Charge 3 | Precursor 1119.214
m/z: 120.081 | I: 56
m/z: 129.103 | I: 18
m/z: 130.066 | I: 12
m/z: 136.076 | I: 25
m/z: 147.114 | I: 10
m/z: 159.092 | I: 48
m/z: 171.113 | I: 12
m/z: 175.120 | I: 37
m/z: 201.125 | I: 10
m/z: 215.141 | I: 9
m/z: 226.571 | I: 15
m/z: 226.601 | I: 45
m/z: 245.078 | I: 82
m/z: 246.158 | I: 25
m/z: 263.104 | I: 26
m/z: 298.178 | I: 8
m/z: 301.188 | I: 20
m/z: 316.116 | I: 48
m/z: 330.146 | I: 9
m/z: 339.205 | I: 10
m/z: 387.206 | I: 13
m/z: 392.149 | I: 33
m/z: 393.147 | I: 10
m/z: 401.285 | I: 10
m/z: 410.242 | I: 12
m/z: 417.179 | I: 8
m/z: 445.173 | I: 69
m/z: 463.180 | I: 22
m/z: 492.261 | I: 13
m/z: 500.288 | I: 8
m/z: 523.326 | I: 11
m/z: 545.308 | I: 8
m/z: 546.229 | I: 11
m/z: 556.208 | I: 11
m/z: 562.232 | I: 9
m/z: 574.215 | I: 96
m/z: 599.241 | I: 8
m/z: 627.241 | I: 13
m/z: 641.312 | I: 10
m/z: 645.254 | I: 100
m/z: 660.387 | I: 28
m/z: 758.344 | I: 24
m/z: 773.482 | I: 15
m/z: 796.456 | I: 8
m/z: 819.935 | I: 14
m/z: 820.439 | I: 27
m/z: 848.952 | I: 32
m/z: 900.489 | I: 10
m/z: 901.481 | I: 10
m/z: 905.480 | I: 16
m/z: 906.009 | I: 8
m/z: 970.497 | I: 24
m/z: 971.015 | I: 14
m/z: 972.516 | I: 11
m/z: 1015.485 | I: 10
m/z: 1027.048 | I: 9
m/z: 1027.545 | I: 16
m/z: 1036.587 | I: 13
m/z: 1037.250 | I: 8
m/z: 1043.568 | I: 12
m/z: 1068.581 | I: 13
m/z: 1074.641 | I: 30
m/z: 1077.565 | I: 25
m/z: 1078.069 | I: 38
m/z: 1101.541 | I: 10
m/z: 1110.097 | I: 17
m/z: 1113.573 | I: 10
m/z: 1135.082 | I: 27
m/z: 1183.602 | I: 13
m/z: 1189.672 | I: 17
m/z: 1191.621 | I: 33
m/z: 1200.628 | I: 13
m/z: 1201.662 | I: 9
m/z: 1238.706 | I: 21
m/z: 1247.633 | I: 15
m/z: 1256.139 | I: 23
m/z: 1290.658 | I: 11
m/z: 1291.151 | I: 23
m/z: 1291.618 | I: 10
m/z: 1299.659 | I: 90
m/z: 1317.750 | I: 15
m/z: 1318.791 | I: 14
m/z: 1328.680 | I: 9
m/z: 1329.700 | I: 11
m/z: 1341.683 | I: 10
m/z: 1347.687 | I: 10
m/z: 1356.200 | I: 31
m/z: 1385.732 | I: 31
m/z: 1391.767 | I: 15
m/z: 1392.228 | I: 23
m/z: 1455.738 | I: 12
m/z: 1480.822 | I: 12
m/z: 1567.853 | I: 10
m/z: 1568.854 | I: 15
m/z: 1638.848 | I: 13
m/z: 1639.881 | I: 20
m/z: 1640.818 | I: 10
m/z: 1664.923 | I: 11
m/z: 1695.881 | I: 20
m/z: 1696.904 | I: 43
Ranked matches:
  (-17.03)-QAFDEAISELDTLNEESYKDSTLIMQLLR [0.99]
Calculated mass: 3354.6177 Da; Explained intensity: 60%; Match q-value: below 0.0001; Observed mass: 3354.620 Da; Order not fixed by the main ion series: Q1-F3, N14-E15, S21-L23, M25-Q26
Fragment matches: [(175.120, "y1"), (401.285, "y3"), (660.387, "y5"), (773.482, "y6"), (1074.641, "y9"), (1189.672, "y10"), (1317.750, "y11"), (1480.822, "y12"), (1567.853, "y13"), (1696.904, "y14"), (848.952, "y14²⁺"), (970.497, "y16²⁺"), (1027.048, "y17²⁺"), (1077.565, "y18²⁺"), (1135.082, "y19²⁺"), (1191.621, "y20²⁺"), (1256.139, "y21²⁺"), (1299.659, "y22²⁺"), (1356.200, "y23²⁺"), (330.146, "b3"), (445.173, "b4"), (574.215, "b5"), (645.254, "b6"), (758.344, "b7"), (1247.633, "y21-NH3²⁺"), (1290.658, "y22-H2O²⁺"), (1291.151, "y22-NH3²⁺"), (1347.687, "y23-NH3²⁺"), (556.208, "b5-H2O"), (627.241, "b6-H2O"), (417.179, "a4"), (201.125, "internal IS"), (215.141, "internal TL"), (245.078, "internal DE"), (263.104, "internal FD"), (316.116, "internal DEA"), (392.149, "internal FDE"), (120.081, "imm. F"), (136.076, "imm. Y"), (1027.545, "y17²⁺ iso1"), (1078.069, "y18²⁺ iso1"), (1568.854, "y13 iso1")]

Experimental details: Species of origin: Arabidopsis thaliana. Recorded for this sample: strain: Col-0; genotype: wild type; treatment: 15N metabolic labelling. The digestion used trypsin. The fragmentation method was HCD, and the measurements were made on Orbitrap Exploris 240.